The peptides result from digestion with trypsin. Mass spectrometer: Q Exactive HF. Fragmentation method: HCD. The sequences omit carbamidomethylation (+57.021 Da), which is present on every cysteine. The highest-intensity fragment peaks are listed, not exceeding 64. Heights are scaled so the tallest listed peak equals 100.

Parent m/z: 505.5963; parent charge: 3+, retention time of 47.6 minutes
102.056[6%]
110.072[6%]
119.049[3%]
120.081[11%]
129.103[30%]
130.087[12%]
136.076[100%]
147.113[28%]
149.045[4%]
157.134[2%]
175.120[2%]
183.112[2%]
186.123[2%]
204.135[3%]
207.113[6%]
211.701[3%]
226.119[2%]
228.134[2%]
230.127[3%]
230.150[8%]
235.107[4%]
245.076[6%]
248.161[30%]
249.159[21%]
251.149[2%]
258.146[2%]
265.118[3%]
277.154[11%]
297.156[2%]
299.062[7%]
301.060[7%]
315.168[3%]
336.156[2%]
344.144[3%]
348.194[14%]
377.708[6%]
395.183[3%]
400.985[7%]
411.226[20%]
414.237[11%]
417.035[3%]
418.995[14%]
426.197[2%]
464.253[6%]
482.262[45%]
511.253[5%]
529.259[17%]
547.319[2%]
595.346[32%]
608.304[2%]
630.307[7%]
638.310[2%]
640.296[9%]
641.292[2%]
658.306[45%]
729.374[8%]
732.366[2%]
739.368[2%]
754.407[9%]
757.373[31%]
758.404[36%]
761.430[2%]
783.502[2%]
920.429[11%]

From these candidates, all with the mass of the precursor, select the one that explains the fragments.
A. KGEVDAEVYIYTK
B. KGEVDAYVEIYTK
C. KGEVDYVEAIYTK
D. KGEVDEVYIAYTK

D

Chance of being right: 0.99
Interpreted peaks:
ion	m/z
immonium E	102.06
y1-H2O	129.10
y1-NH3	130.09
immonium Y	136.08
y1	147.11
b2	186.12
int(AY-CO)	207.11
y2-H2O	230.15
int(AY)	235.11
int(DE)	245.08
y2	248.16
int(YI-CO)	249.16
int(YT)	265.12
int(YI)	277.15
b3-H2O	297.16
b3	315.17
int(AYT)	336.16
int(EVD)	344.14
int(YIA)	348.19
y3	411.23
b4	414.24
y4-H2O	464.25
y4	482.26
b5-H2O	511.25
b5	529.26
y5	595.35
a6	630.31
b6-H2O	640.30
b6	658.31
a7	729.37
b7-H2O	739.37
b7	757.37
y6	758.40
b8	920.43